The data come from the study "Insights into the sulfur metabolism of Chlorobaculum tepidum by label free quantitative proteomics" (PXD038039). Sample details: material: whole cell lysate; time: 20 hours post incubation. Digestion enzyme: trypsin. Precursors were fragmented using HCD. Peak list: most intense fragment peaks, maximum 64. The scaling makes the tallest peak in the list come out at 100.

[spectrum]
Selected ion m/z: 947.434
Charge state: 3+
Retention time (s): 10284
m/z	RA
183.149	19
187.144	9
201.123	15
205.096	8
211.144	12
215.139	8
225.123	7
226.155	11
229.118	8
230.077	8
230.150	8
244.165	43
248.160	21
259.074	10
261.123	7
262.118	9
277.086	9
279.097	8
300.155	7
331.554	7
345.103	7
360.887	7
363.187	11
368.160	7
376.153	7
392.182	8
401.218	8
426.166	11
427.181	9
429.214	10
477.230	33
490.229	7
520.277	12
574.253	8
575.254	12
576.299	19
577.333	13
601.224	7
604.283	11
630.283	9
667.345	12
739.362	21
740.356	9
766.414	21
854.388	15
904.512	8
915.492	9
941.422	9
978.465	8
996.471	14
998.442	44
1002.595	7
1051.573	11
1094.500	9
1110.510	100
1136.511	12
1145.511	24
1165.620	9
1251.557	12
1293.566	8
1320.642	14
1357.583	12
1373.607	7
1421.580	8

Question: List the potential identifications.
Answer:
- KLYDFVDDNPLVEM(+15.99)FGSDYVNDTK [99%]

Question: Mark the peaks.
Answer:
183.15 → PL-CO internal
201.12 → VE-CO internal
205.10 → FG internal
211.14 → PL internal
229.12 → VE internal
230.08 → DN internal
230.15 → y2-H2O+
248.16 → y2+
259.07 → EM(+15.99)-H2O internal
277.09 → EM(+15.99) internal
279.10 → YD internal
345.10 → DDN internal
363.19 → y3+
376.15 → VEM(+15.99) internal
392.18 → LYD internal
426.17 → YDF internal
477.23 → y4+
490.23 → b8-NH3++
520.28 → b4+
576.30 → y5+
604.28 → b10++
667.35 → b5+
739.36 → y6+
766.41 → b6+
854.39 → y7+
941.42 → y8+
978.47 → b8-H2O+
996.47 → b8+
998.44 → y9+
1110.51 → b9+
1145.51 → y10+
1320.64 → b11+
1357.58 → y12-CH4SO+
1421.58 → y12+

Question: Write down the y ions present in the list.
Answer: y2, y3, y4, y5, y6, y7, y8, y9, y10 and y12.

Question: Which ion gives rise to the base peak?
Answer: Peak m/z 1110.510 -> b9+: the first 9 residues (KLYDFVDDN), charge 1+.